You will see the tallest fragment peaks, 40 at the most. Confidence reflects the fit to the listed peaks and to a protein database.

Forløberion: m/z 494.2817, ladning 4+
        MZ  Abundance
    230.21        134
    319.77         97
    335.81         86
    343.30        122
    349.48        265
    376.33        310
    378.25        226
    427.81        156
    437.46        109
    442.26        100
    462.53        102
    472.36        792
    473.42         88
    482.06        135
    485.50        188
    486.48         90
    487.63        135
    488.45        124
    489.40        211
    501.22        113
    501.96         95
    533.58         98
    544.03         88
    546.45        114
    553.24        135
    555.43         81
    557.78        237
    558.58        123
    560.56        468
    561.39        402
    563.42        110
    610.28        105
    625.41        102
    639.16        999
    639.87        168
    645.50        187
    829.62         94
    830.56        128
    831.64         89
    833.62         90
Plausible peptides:
- (+229.16)-EAMHGVFLYHAIK(+229.16) (confidence 99%)
Mods: a TMT 6/10/11-plex tag on the N-terminus and a TMT 6/10/11-plex tag on K13 | Chemical formula: C87[13C]8H146N20[15N]2O21S | Calculated monoisotopic mass: 1973.0963 Da | Precursor mass error: +0.7 ppm | Protein: Methionine synthase (MTR, Q99707) | Residues: 592-604 | Organism: Homo sapiens | Precursor neutral mass: 1973.098 Da | Residues whose order the peaks leave open: E1-H4, Y9-H10
Peak labels: 639.16 [y9++]; 560.56 [y3]; 376.33 [y1]; 557.78 [b8++]; 378.25 [b5++]; 489.40 [y2]; 427.81 [b6++]; 487.63 [y6++]; 501.22 [b7++]

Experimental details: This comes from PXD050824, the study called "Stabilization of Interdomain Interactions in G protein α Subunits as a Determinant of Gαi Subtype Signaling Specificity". Species sampled: Homo sapiens. Protease for the digest: trypsin. Fragmentation was carried out by CID, with Orbitrap Fusion as the instrument. MS2 resolution: low (0.5 m/z tolerance).